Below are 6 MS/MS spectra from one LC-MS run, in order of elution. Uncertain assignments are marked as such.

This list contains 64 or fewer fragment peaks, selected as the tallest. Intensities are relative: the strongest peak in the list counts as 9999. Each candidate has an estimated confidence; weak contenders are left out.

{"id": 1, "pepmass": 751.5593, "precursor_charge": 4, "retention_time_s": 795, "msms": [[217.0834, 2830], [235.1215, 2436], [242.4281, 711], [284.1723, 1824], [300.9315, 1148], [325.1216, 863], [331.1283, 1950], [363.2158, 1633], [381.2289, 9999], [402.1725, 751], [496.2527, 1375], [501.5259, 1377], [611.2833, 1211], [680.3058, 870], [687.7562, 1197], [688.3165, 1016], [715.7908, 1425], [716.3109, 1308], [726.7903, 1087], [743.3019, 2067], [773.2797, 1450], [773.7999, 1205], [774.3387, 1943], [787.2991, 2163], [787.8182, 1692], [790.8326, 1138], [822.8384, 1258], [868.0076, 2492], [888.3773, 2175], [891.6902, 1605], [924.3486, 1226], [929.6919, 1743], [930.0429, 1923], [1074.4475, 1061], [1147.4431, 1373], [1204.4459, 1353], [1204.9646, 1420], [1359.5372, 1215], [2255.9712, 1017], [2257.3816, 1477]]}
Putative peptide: TDNAGDQHGGGGGGGGGAGAAGGGGGGENYDDPHK and a sodium ion in place of a proton (+21.982 Da), position not fixed by the fragments
Confidence: uncertain
Precursor neutral mass: 3002.208 Da
Fragment ions:
217.0834 → b(2)+
284.1723 → y(2)+
331.1283 → b(3)+
363.2158 → y(3)-H2O+
381.2289 → y(3)+
496.2527 → y(4)+
611.2833 → y(5)+
687.7562 → b(17)++
715.7908 → y(15)++
774.3387 → y(6)+
787.2991 → b(20)++
868.0076 → y(31)+++
888.3773 → y(7)+
891.6902 → y(32)+++
929.6919 → y(33)+++
1074.4475 → y(9)+
1359.5372 → y(14)+

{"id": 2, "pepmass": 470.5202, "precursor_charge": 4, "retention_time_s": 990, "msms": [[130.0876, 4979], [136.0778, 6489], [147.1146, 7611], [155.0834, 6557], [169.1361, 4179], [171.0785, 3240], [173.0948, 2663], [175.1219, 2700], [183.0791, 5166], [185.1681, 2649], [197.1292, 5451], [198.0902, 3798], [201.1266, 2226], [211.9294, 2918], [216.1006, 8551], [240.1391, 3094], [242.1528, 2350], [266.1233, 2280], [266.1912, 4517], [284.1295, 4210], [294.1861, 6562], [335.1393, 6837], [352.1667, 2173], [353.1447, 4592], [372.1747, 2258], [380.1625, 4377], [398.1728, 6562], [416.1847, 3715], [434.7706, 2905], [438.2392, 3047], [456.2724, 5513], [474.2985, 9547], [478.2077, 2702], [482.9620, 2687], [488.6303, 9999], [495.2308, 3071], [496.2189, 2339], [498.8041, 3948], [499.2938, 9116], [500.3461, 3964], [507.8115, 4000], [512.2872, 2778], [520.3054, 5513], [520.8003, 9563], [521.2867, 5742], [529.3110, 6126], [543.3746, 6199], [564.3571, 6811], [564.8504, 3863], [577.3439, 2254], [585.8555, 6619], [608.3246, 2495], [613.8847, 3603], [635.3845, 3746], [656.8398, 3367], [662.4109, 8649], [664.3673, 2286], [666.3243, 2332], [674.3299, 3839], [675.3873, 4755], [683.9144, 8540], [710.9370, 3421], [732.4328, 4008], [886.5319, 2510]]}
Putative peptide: EATNPPVIQEEKPK[Carbamyl]KK
Confidence: outside chance
Other candidates: EATNPPVIQEEKPKK[Carbamyl]K (outside chance)
Precursor neutral mass: 1878.052 Da
Fragment ions (first sequence):
130.0876 → y(1)-NH3+
147.1146 → y(1)+
173.0948 → a(2)+
183.0791 → b(2)-H2O+
284.1295 → b(3)-H2O+
294.1861 → PPV internal
398.1728 → b(4)-H2O+
416.1847 → b(4)+
456.2724 → y(11)+++
488.6303 → y(12)+++
495.2308 → b(5)-H2O+
496.2189 → b(5)-NH3+
520.3054 → y(8)-H2O++
520.8003 → y(8)-NH3++
529.3110 → y(8)++
543.3746 → y(4)+
577.3439 → y(9)-NH3++
585.8555 → y(9)++
635.3845 → y(10)++
675.3873 → y(11)-NH3++
683.9144 → y(11)++
732.4328 → y(12)++

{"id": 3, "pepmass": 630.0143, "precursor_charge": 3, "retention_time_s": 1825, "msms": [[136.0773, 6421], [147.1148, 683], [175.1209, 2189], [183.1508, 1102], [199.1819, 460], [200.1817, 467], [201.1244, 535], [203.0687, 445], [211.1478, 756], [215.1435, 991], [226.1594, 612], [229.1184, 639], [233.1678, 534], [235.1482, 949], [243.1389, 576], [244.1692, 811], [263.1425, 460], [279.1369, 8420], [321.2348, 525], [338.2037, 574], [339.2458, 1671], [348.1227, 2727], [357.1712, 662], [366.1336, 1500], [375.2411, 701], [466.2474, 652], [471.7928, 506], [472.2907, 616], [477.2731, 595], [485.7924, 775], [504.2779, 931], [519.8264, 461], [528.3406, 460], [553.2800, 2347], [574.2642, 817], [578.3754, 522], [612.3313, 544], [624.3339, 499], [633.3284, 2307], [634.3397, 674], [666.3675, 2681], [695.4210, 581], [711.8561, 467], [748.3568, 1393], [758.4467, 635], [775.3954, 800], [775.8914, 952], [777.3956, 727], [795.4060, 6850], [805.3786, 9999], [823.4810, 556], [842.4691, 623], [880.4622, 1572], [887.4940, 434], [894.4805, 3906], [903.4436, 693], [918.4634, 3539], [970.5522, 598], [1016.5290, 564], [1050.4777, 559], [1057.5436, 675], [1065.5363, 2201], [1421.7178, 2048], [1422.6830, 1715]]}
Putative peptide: KPIKPMQFLGDEETVR
Confidence: secure
Monoisotopic mass: 1886.9924 Da; Explained intensity: 38%; Taxon: Homo sapiens; Precursor neutral mass: 1887.021 Da
Fragment ions:
175.1209 → y(1)+
226.1594 → b(2)+
321.2348 → b(3)-H2O+
339.2458 → b(3)+
375.2411 → y(3)+
477.2731 → b(8)-NH3++
485.7924 → b(8)++
504.2779 → y(4)+
624.3339 → parent-NH3+++
633.3284 → y(5)+
695.4210 → b(6)+
748.3568 → y(6)+
775.3954 → y(13)++
775.8914 → y(13)++ M+1
805.3786 → y(7)+
823.4810 → b(7)+
880.4622 → y(15)++
918.4634 → y(8)+
970.5522 → b(8)+
1065.5363 → y(9)+
1421.7178 → y(12)+

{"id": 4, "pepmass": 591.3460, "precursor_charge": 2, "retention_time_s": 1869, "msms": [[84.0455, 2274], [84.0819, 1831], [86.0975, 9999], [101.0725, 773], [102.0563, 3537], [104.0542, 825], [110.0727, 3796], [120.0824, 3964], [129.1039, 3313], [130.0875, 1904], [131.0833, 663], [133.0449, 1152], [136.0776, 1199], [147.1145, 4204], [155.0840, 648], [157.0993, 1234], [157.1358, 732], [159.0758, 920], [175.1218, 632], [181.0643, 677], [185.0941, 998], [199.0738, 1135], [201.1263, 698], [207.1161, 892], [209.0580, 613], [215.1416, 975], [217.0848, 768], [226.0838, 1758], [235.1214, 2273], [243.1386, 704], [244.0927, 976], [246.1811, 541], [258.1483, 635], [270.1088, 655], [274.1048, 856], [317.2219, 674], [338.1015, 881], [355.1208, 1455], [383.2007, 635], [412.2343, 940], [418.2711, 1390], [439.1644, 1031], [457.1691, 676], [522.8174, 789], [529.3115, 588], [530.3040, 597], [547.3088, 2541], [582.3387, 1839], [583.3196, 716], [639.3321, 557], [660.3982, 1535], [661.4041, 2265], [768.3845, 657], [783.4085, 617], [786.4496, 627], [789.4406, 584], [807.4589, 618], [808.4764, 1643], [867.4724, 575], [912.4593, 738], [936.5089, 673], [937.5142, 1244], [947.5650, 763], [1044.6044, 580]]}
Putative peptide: HPGVAEVVFVK
Confidence: secure
Monoisotopic mass: 1180.6604 Da; Explained intensity: 38%; Taxon: Homo sapiens; Precursor neutral mass: 1180.677 Da
Fragment ions:
84.0455 → imm(E-H2O)
84.0819 → imm(K-NH3)
102.0563 → imm(E)
110.0727 → imm(H)
120.0824 → imm(F)
129.1039 → y(1)-H2O+
130.0875 → y(1)-NH3+
147.1145 → y(1)+
235.1214 → b(2)+
246.1811 → y(2)+
522.8174 → y(10)++
582.3387 → parent-H2O++
789.4406 → b(8)+
936.5089 → b(9)+
947.5650 → y(9)+
1044.6044 → y(10)+

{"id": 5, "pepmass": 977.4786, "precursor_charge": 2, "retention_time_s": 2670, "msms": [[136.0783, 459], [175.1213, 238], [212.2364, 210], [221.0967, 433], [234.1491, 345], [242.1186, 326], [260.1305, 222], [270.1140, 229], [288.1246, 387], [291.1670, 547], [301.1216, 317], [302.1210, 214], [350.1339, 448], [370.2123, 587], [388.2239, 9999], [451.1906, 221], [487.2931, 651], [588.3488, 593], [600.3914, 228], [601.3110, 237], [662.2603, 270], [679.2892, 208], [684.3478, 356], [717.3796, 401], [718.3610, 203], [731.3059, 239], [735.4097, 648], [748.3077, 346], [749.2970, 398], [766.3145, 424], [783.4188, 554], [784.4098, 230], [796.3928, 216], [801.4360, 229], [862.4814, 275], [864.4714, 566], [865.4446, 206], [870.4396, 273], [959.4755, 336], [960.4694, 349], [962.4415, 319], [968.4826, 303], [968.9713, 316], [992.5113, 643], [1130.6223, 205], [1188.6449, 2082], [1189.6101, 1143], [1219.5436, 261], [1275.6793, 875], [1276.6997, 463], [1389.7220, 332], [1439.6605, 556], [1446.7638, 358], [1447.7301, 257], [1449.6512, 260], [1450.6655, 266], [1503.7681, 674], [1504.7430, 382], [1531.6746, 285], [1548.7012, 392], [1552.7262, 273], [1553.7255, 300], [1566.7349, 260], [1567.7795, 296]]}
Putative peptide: YGETGGNSPVQEFTVPGSK
Confidence: secure
Monoisotopic mass: 1952.9116 Da; Explained intensity: 73%; Taxon: Homo sapiens; Precursor neutral mass: 1952.943 Da
Fragment ions:
136.0783 → imm(Y)
221.0967 → b(2)+
234.1491 → y(2)+
242.1186 → PGS internal
270.1140 → GET-H2O internal
288.1246 → GET internal
291.1670 → y(3)+
350.1339 → b(3)+
370.2123 → y(4)-H2O+
388.2239 → y(4)+
451.1906 → b(4)+
487.2931 → y(5)+
588.3488 → y(6)+
601.3110 → PVQEF internal
662.2603 → b(7)-NH3+
679.2892 → b(7)+
735.4097 → y(7)+
748.3077 → b(8)-H2O+
749.2970 → b(8)-NH3+
766.3145 → b(8)+
864.4714 → y(8)+
962.4415 → b(10)+
968.4826 → parent-H2O++
968.9713 → parent-NH3++
992.5113 → y(9)+
1188.6449 → y(11)+
1219.5436 → b(12)+
1275.6793 → y(12)+
1389.7220 → y(13)+
1446.7638 → y(14)+
1449.6512 → b(14)-H2O+
1450.6655 → b(14)-H2O+ M+1
1503.7681 → y(15)+
1548.7012 → b(15)-H2O+
1566.7349 → b(15)+

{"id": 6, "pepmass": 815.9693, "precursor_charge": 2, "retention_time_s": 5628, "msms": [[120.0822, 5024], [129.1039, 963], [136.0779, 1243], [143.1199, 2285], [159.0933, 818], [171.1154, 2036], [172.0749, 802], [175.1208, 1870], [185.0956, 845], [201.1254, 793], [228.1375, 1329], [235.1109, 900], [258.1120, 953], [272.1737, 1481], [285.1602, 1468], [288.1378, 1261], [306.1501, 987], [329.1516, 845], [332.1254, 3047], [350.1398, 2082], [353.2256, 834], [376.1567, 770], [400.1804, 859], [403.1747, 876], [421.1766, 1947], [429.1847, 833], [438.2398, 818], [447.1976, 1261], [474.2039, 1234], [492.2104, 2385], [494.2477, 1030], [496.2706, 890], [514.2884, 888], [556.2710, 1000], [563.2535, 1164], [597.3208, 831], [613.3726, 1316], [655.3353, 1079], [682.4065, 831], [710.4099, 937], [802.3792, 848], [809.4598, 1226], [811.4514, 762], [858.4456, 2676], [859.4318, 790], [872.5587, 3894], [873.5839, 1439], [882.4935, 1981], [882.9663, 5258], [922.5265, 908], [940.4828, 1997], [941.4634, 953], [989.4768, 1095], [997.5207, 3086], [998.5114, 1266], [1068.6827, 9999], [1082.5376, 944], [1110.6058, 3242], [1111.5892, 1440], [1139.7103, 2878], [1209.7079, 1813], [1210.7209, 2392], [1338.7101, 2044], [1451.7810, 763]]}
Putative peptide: DSFAAAPVPTTTLVLK
Confidence: probable
Monoisotopic mass: 1629.8978 Da; Explained intensity: 35%; Taxon: Homo sapiens; Precursor neutral mass: 1629.924 Da
Fragment ions:
120.0822 → imm(F)
129.1039 → y(1)-H2O+
288.1378 → SFA-H2O internal
306.1501 → SFA internal
332.1254 → b(3)-H2O+
350.1398 → b(3)+
421.1766 → b(4)+
474.2039 → b(5)-H2O+
492.2104 → b(5)+
563.2535 → b(6)+
872.5587 → y(8)+
1068.6827 → y(10)+
1139.7103 → y(11)+

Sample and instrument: Organism(s): Homo sapiens. Experimental condition: strain: HK-2; material: cells; treatment: sodium oxalate. Peptides were generated by digestion with trypsin. Acquisition details: instrument Q Exactive, fragmentation HCD.